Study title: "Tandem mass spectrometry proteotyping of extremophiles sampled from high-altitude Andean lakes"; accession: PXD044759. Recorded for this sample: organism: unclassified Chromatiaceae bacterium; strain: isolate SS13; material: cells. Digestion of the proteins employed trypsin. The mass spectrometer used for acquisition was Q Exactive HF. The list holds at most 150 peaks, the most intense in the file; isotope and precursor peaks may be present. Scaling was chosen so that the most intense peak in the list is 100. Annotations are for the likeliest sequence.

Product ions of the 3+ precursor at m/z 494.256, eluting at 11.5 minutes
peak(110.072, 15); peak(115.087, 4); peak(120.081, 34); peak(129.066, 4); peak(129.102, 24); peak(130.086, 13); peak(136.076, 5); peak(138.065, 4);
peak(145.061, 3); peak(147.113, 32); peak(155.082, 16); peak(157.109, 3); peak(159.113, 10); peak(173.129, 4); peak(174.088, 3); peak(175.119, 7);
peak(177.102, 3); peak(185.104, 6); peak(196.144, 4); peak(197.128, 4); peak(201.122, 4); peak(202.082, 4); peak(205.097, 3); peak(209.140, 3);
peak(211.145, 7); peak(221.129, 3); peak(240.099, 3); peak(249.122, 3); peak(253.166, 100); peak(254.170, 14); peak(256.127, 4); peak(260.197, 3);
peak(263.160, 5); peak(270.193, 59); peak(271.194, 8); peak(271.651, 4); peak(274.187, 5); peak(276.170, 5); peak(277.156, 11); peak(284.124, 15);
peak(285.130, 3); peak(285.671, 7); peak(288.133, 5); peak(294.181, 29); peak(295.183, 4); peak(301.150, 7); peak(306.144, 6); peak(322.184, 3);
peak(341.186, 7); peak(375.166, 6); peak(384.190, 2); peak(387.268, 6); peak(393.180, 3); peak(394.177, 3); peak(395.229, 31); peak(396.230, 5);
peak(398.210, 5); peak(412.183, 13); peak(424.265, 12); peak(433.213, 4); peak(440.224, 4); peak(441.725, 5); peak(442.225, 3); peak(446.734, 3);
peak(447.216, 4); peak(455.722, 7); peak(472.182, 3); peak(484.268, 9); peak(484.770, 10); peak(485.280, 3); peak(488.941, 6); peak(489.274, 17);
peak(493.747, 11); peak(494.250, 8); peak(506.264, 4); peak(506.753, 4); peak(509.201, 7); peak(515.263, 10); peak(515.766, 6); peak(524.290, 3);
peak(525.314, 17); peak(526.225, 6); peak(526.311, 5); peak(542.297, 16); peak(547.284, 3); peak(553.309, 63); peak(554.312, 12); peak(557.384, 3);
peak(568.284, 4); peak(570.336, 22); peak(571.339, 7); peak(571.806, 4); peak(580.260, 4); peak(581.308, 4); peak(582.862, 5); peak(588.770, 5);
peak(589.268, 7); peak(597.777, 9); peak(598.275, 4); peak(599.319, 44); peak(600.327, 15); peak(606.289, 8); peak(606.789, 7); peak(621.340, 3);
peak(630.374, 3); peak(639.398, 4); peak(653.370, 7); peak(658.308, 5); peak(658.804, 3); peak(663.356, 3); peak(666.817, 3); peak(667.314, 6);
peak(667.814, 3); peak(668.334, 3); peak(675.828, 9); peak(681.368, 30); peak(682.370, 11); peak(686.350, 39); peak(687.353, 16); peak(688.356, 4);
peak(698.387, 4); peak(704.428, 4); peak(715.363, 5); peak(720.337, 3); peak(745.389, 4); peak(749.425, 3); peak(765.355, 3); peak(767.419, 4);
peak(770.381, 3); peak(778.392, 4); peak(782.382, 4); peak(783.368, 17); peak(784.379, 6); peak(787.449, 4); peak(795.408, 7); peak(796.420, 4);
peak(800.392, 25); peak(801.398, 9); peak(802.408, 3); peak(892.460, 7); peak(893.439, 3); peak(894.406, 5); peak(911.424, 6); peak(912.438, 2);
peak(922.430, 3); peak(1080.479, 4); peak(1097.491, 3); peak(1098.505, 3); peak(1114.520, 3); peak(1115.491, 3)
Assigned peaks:
ion	m/z
y1 +K	147.113
y2 +F	294.181
y3 +T	395.229
y4 +F	542.297
y4^2	271.651
y5 +G	599.319
y6 +S	686.350
y7 +N	800.392
y10 +GEQ	1114.520
y11^2 +P	606.289
b2 +IR	270.193
b4 +PG	424.265
b5 +E	553.309
b5^2	277.156
b6 +Q	681.368
b6^2	341.186
b7 +N	795.408
b7^2	398.210
b8^2 +S	441.725
y1-H2O	129.102
y1-NH3	130.086
y2-H2O	276.170
y4-H2O	524.290
y5-H2O	581.308
y6-H2O	668.334
y7-H2O	782.382
y7-NH3	783.368
y8-NH3	911.424
y8-H2O^2	455.722
y10-NH3	1097.491
y11-NH3^2	597.777
y12-NH3^2	675.828
b2-NH3	253.166
b3-H2O^2	175.119
b6-H2O	663.356
b8-NH3^2	433.213
b9-NH3	922.430
a5	525.314
a6	653.370
a7	767.419
internal SG	145.061
internal PG	155.082
internal NS-CO	174.088
internal GF-CO	177.102
internal NS	202.082
internal GF	205.097
internal FT-CO	221.129
internal FT	249.122
internal PGE	284.124
internal GFT-H2O	288.133
internal GFT	306.144
internal SGFT	393.180
internal PGEQ	412.183
internal RPGE	440.224
internal PGEQN	526.225
Imm-F	120.081
b2-NH3 iso1	254.170
b2 iso1	271.194
internal PGE iso1	285.130
y2 iso1	295.183
y3 iso1	396.230
b8^2 iso1	442.225
b5 iso1	554.312
y11-NH3^2 iso1	598.275
y5 iso1	600.327
y11^2 iso1	606.789
b6 iso1	682.370
y6 iso1	687.353
y6 iso2	688.356
y7 iso1	801.398
y7 iso2	802.408
Proposed peptides: {"IRPGEQNSGFTFK": "99%"}
Modifications: none
Elemental formula: C66H101N19O20
Calculated mass: 1479.7470 Da
Bonds covered: 11 of 12